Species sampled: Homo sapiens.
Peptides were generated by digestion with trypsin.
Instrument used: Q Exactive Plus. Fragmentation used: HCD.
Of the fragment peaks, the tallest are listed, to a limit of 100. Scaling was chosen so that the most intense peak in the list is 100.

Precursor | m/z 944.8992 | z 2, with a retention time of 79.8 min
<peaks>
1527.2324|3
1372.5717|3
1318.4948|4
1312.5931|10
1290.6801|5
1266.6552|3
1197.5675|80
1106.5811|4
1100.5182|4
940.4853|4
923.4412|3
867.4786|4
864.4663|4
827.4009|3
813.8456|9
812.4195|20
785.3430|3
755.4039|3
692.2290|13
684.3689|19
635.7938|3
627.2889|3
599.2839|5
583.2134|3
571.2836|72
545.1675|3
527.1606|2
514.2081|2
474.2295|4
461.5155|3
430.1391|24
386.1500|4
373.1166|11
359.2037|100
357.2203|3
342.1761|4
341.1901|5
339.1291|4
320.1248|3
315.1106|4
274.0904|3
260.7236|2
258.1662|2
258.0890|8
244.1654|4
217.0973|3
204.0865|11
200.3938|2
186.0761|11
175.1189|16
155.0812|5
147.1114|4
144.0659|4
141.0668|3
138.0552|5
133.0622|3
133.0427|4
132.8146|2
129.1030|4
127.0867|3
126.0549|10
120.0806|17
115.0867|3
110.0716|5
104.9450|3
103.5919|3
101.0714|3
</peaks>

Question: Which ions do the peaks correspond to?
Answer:
* 101.0714 = immonium Q
* 120.0806 = immonium F
* 127.0867 = GP-CO internal
* 133.0427 = immonium C(cam)
* 155.0812 = GP internal
* 175.1189 = y1+
* 258.0890 = PC[Carbamidomethyl] internal
* 315.1106 = GPC[Carbamidomethyl] internal
* 320.1248 = b3+
* 341.1901 = y3-H2O+
* 342.1761 = y3-NH3+
* 359.2037 = y3+
* 373.1166 = PC[Carbamidomethyl]D internal
* 386.1500 = PC[Carbamidomethyl]Q internal
* 430.1391 = DGPC[Carbamidomethyl] internal
* 474.2295 = y4+
* 514.2081 = PC[Carbamidomethyl]QGA internal
* 571.2836 = y5+
* 599.2839 = y11++
* 627.2889 = PC[Carbamidomethyl]QGAL internal
* 684.3689 = y6+
* 692.2290 = b6+
* 755.4039 = y7+
* 785.3430 = y14++
* 812.4195 = y8+
* 813.8456 = y15++
* 940.4853 = y9+
* 1100.5182 = y10+
* 1197.5675 = y11+
* 1312.5931 = y12+

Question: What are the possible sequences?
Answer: FDGPC[Carbamidomethyl]DPC[Carbamidomethyl]QGALPDPSR (prob. 0.99)

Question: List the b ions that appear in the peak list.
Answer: b3 and b6.